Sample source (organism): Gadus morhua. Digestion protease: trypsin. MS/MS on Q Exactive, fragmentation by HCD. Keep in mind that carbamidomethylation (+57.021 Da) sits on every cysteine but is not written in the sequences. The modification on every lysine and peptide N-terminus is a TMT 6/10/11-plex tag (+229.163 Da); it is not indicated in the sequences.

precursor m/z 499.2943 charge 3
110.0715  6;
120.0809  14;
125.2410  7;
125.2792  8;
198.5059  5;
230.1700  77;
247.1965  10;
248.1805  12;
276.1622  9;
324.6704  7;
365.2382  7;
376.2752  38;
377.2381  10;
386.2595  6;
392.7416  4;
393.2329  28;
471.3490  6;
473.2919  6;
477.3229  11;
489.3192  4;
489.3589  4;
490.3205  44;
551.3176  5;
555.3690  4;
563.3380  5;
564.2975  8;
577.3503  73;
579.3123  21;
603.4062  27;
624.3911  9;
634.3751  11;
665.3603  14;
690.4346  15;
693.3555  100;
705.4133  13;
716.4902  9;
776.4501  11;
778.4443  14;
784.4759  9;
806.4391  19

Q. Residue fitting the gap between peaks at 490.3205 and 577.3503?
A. The gap amounts to 87.0298; the matching residue is serine (S) at residue mass 87.0320.

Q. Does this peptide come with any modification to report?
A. No, none to report.

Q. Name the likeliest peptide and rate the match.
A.
#1 YWNILSNK - 99%

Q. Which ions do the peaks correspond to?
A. {"b3": 693.3555, "tag ion": 230.1700, "y3": 577.3503, "y2": 490.3205, "y1": 376.2752, "b1": 393.2329, "b2": 579.3123, "b4": 806.4391, "y4": 690.4346, "a3": 665.3603, "a4": 778.4443, "a1": 365.2382, "y2-NH3": 473.2919, "a2": 551.3176}

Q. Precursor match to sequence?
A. +0.7 ppm, based on a calculated m/z of 499.2940.

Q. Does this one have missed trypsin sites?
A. Zero missed sites.

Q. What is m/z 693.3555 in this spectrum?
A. m/z 693.3555 = b3; the first 3 residues (YWN), charge 1+.